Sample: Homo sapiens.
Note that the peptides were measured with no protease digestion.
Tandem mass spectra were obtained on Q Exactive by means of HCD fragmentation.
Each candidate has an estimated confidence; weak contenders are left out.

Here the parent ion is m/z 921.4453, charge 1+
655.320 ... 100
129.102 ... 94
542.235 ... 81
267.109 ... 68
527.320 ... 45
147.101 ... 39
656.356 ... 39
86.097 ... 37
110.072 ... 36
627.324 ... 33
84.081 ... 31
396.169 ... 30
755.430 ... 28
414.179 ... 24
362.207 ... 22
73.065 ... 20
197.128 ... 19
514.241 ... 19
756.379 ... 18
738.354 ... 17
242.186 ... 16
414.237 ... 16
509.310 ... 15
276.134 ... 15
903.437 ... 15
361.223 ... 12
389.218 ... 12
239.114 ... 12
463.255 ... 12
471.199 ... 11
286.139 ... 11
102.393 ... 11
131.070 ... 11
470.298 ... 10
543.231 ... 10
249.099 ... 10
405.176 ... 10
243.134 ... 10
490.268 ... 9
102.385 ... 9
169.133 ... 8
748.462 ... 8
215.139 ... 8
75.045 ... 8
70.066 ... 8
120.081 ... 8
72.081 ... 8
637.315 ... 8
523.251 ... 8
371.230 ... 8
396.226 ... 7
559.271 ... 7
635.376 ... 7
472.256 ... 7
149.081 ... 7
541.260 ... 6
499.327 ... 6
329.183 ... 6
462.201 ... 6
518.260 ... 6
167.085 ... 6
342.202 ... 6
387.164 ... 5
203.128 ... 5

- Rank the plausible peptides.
  1) HEFGAITF, 99%

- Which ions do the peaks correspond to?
  267.109  b_2
414.179  b_3
471.199  b_4
542.235  b_5
655.320  b_6
362.207  y_3-H2O
490.268  y_5-H2O
637.315  b_6-H2O
738.354  b_7-H2O
239.114  a_2
514.241  a_5
627.324  a_6
903.437  p-H2O
276.134  FGA internal
389.218  FGAI internal
405.176  EFGA internal
86.097  imm. L/I
110.072  imm. H
120.081  imm. F

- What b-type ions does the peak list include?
  b2, b3, b4, b5 and b6.

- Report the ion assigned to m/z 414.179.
  The annotation at m/z 414.179 is b_3, which stands for the first 3 residues (HEF), charge 1+.

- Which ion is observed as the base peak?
  What appears at m/z 655.320 is b_6, namely the first 6 residues (HEFGAI), charge 1+.

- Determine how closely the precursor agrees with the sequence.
  -1.3 ppm, based on a calculated m/z of 921.4465.